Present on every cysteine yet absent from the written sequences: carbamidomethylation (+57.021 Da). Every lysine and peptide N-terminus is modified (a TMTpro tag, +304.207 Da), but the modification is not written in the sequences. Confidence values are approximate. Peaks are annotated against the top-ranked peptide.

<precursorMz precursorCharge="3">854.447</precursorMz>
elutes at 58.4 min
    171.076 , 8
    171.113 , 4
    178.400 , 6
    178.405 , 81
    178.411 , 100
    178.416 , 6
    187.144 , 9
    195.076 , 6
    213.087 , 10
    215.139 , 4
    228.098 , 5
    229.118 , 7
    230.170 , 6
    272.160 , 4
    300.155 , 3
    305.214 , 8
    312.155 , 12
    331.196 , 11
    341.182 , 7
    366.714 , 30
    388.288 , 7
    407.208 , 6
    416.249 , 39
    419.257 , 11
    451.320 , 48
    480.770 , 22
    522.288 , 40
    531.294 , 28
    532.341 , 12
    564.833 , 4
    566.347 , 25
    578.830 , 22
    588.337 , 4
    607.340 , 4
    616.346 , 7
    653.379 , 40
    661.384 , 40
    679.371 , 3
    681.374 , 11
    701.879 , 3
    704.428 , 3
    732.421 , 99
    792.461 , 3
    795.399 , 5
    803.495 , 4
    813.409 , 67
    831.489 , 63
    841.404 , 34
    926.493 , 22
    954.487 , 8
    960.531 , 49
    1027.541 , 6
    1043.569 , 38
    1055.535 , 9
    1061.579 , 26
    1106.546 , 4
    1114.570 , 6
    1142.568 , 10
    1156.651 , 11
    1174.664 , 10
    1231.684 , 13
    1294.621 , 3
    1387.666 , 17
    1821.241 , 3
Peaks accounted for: 451.320 [y1] | 566.347 [y2] | 653.379 [y3] | 813.409 [y4] | 407.208 [y4^2] | 926.493 [y5] | 1027.541 [y6] | 1142.568 [y7] | 1387.666 [y10] | 419.257 [b1] | 532.341 [b2] | 661.384 [b3] | 732.421 [b4] | 831.489 [b5] | 960.531 [b6] | 1061.579 [b7] | 1174.664 [b8] | 1231.684 [b9] | 795.399 [y4-H2O] | 1043.569 [b7-H2O] | 1156.651 [b8-H2O] | 704.428 [a4] | 803.495 [a5] | 171.113 [internal AV] | 187.144 [internal TL-CO] | 215.139 [internal TL] | 229.118 [internal VE] | 272.160 [internal TLG] | 300.155 [internal EAV] | 305.214 [tag ion]
Plausible peptides:
- NLEAVETLGSTS(fo)TICSDK (35%)
- NLEAVETLGS(fo)TSTICSDK (25%)
- NLEAVETLGSTST(fo)ICSDK (15%)
- NLEAVETLGST(fo)STICSDK (10%)
Precursor neutral mass: 2560.319 Da

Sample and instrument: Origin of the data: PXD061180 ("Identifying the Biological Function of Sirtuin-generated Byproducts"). The biological material was derived from Homo sapiens. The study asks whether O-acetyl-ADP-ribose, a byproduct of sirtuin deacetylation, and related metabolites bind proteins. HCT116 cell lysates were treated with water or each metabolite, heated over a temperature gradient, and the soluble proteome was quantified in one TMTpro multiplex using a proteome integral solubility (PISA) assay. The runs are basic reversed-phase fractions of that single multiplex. Experimental condition: strain: HCT116; material: cell lysate; extract: soluble fraction after 48-58 °C heat gradient; multiplexed treatments: water control, O-acetyl-ADP-ribose, ADP-ribose, nicotinamide, NAD, AMP (1 mM each). Proteins were proteolysed with trypsin. Which instrument and fragmentation? Orbitrap Fusion Lumos and HCD.